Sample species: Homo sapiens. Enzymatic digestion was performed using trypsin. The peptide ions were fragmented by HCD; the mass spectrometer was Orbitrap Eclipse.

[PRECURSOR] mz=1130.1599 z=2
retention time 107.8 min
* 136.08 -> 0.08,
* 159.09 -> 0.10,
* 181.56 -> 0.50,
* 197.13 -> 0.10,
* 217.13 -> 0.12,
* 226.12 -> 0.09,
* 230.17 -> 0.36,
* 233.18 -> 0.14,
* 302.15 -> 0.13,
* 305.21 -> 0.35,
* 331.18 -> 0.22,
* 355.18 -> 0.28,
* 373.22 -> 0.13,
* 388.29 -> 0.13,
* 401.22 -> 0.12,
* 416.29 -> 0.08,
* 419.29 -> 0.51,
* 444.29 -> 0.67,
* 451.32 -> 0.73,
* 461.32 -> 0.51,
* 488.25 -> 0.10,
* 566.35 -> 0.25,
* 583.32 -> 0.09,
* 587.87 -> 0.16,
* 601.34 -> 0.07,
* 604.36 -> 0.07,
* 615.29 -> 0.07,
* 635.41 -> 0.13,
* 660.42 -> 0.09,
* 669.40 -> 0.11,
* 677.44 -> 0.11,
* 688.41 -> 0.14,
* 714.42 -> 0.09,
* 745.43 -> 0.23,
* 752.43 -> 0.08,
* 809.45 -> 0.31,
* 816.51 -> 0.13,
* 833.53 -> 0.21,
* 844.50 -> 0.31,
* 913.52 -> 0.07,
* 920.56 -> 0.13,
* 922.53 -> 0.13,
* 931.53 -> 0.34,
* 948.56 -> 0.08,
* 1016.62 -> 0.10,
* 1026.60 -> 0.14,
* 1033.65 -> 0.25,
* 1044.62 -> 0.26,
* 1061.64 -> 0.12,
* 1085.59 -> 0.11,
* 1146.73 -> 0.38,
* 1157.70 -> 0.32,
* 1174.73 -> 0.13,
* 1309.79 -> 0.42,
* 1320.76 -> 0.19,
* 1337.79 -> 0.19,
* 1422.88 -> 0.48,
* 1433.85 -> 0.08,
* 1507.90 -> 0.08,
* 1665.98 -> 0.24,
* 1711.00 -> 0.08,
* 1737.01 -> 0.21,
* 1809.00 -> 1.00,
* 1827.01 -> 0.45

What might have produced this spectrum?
{"[TMTpro]-RPFGVSLLYIGWDK[TMTpro]": "99%"}

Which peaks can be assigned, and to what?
[(451.32, "y1"), (566.35, "y2"), (752.43, "y3"), (809.45, "y4"), (922.53, "y5"), (1085.59, "y6"), (461.32, "b1"), (948.56, "b6"), (1061.64, "b7"), (1174.73, "b8"), (587.87, "b8++"), (1337.79, "b9"), (669.40, "b9++"), (1507.90, "b11"), (1809.00, "b13"), (688.41, "b3-NH3"), (745.43, "b4-NH3"), (844.50, "b5-NH3"), (931.53, "b6-NH3"), (1044.62, "b7-NH3"), (1157.70, "b8-NH3"), (1320.76, "b9-NH3"), (1433.85, "b10-NH3"), (677.44, "a3"), (920.56, "a6"), (1033.65, "a7"), (1146.73, "a8"), (1309.79, "a9"), (302.15, "internal PFG"), (401.22, "internal PFGV"), (488.25, "internal PFGVS"), (601.34, "internal PFGVSL"), (136.08, "imm. Y"), (159.09, "imm. W"), (305.21, "intact tag")]

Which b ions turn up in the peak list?
b1, b6, b7, b8, b9, b11 and b13.

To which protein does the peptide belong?
Proteasome subunit alpha type-4 (PSMA4, P25789), residues 128 to 141.